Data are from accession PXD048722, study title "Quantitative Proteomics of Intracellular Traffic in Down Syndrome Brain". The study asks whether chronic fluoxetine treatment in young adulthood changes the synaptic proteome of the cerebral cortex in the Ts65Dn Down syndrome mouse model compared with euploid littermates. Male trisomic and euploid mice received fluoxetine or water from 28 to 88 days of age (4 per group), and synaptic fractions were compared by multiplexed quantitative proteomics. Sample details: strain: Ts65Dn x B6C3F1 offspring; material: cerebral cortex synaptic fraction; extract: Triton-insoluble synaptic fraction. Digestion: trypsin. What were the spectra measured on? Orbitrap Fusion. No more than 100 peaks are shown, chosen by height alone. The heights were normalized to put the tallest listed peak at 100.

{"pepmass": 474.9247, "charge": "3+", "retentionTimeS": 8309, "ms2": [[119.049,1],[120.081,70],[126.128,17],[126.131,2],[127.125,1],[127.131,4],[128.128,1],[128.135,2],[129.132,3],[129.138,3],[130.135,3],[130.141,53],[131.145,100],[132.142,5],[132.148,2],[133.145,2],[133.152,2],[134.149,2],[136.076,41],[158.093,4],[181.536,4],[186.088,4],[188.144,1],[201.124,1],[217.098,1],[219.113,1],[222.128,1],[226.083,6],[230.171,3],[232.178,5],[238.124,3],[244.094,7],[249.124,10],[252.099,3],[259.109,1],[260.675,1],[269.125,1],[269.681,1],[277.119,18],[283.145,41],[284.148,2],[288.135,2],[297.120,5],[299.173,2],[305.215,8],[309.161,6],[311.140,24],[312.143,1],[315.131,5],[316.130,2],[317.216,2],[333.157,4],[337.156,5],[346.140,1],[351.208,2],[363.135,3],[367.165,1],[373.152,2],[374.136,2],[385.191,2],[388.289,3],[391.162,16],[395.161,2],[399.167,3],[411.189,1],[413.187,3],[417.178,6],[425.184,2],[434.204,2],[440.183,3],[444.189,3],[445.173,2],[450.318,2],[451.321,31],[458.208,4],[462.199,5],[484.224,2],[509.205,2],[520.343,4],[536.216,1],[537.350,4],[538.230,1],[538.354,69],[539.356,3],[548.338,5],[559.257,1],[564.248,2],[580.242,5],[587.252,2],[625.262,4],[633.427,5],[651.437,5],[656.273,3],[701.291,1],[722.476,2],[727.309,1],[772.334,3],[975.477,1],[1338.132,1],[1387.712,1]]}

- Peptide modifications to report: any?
  Yes, the peptide is modified: a TMTpro tag on K9.

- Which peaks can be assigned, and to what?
  y1 (451.321); y2 (538.354); y2^2 (269.681); y3 (651.437); y4 (722.476); b2 (311.140); b3 (458.208); b4 (587.252); b5 (701.291); b6 (772.334); y2-H2O (520.343); y2-H2O^2 (260.675); y3-H2O (633.427); y3-H2O^2 (317.216); a2 (283.145); a4 (559.257); internal-NA-CO (158.093); internal-NA (186.088); internal-LS (201.124); internal-EN-H2O (226.083); internal-EN (244.094); internal-FE-CO (249.124); internal-FE-H2O (259.109); internal-FE (277.119); internal-ENA-H2O (297.120); internal-NAL (299.173); internal-ENA (315.131); internal-FEN-H2O (373.152); internal-FEN (391.162); internal-YFE (440.183); internal-FENA (462.199); Imm-F (120.081); Imm-Y (136.076); intact tag (305.215); reporter (126.128); reporter (126.131); reporter (127.125); reporter (127.131); reporter (128.128); reporter (128.135); reporter (129.132); reporter (129.138); reporter (130.135); reporter (130.141); reporter (131.145); reporter (132.142); reporter (132.148); reporter (133.145); reporter (133.152); reporter (134.149); a2 13C (284.148); b2 13C (312.143); y2 13C (539.356)

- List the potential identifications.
  FYFENALSK(tmtpro), probability 99%

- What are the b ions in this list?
  b2, b3, b4, b5 and b6.

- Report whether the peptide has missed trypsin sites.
  Missed cleavages: none.